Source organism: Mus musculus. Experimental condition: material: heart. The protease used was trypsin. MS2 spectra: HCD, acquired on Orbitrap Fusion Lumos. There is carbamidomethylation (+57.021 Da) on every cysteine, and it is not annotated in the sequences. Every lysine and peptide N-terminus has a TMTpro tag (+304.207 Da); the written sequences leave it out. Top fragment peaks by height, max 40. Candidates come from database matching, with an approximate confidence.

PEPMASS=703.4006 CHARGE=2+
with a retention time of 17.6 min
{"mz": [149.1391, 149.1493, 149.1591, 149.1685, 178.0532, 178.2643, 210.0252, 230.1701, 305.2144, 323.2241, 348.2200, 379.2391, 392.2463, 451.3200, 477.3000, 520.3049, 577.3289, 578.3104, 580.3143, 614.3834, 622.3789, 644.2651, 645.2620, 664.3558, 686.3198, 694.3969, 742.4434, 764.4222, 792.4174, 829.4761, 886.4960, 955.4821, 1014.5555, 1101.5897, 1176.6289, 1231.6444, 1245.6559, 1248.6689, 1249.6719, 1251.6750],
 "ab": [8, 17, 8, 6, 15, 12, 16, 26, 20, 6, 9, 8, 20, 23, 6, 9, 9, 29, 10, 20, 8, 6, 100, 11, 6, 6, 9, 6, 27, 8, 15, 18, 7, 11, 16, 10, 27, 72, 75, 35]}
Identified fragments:
mz,ion
305.2144,tag ion
392.2463,b1
451.3200,y1
520.3049,b2
577.3289,b3
664.3558,b4
694.3969,precursor-H2O^2
742.4434,y3
829.4761,y4
886.4960,y5
955.4821,b6
1014.5555,y6
Sequence: SQGSYQK (moderate, 75%); alternatively SQGSQYK (very low, 25%)
The order of two neighbouring residues is in doubt.